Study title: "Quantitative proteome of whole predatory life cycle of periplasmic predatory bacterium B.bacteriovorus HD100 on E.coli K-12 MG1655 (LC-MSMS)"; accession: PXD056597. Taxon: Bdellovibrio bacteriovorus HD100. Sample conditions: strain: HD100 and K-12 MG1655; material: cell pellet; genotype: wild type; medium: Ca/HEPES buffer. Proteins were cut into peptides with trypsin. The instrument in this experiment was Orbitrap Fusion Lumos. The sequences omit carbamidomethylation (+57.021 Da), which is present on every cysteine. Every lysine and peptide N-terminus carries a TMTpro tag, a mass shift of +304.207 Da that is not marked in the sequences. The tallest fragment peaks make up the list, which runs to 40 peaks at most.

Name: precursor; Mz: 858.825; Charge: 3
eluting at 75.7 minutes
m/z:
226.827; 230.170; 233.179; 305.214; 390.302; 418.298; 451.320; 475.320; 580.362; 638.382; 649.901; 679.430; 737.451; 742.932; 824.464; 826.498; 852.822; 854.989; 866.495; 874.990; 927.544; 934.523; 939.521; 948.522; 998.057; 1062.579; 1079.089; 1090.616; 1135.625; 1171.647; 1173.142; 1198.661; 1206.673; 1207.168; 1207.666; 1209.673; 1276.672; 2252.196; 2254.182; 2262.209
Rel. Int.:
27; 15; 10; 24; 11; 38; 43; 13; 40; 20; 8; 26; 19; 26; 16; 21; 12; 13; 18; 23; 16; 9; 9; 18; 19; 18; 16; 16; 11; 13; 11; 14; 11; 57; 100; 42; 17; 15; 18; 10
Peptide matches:
1. LGYVEKGEYTFVEK (confidence 0.99)
Modifications: only the fixed ones; Intensity explained: 58%; Bond coverage: 12 of 13; Source protein: 2-oxoadipate dioxygenase/decarboxylase (Bd2420, Q6MKH3); Measured neutral mass: 2573.453 Da; Residues the ladder does not order: G7-E8
Ions assigned: y1 451.320 | y2 580.362 | y3 679.430 | y4 826.498 | y5 927.544 | y6 1090.616 | y8 1276.672 | y9^2 854.989 | y13^2 1079.089 | b1 418.298 | b2 475.320 | b3 638.382 | b4 737.451 | b5 866.495 | b6^2 649.901 | b8^2 742.932 | b9^2 824.464 | b10^2 874.990 | b11^2 948.522 | b12^2 998.057 | b13^2 1062.579 | b11-H2O^2 939.521 | a1 390.302 | precursor-H2O^3 852.822 | intact tag 305.214